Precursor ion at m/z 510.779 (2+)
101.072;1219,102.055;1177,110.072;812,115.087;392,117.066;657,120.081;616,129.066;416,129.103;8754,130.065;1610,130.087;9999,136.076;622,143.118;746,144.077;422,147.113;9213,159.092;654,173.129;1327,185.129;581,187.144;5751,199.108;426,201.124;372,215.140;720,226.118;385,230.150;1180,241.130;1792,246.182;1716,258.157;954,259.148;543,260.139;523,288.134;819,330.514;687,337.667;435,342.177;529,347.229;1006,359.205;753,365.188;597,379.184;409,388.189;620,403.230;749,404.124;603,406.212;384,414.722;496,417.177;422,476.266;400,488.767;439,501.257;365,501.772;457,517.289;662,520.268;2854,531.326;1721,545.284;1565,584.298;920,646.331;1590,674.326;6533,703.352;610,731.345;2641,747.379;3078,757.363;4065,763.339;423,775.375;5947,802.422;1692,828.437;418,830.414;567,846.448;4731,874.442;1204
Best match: TRTWETVK
Est. probability: 0.99
Modifications: none | Calculated mass: 1019.5400 Da | Cleavages seen: 6 of 7 | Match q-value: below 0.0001 | Protein: ADP-sugar pyrophosphatase (Nudt5, Q9JKX6) | Protein positions: 42-49 | Protein's organism: Mus musculus | Observed mass: 1019.543 Da
Peak annotations: 147.113 y1; 246.182 y2; 347.229 y3; 258.157 b2; 359.205 b3; 545.284 b4; 674.326 b5; 337.667 b5(2+); 775.375 b6; 388.189 b6(2+); 874.442 b7; 129.103 y1-H2O; 130.087 y1-NH3; 241.130 b2-NH3; 342.177 b3-NH3; 757.363 b6-H2O; 379.184 b6-H2O(2+); 517.289 a4; 646.331 a5; 747.379 a6; 846.448 a7; 501.772 parent-H2O(2+); 173.129 internal TV-CO; 201.124 internal TV; 260.139 internal TW-CO; 288.134 internal TW; 417.177 internal TWE; 102.055 imm(E); 159.092 imm(W)

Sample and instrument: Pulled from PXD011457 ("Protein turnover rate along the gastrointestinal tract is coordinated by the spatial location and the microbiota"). Material from Mus musculus was analysed. Protein digestion was performed with trypsin. How were the ions fragmented? By HCD.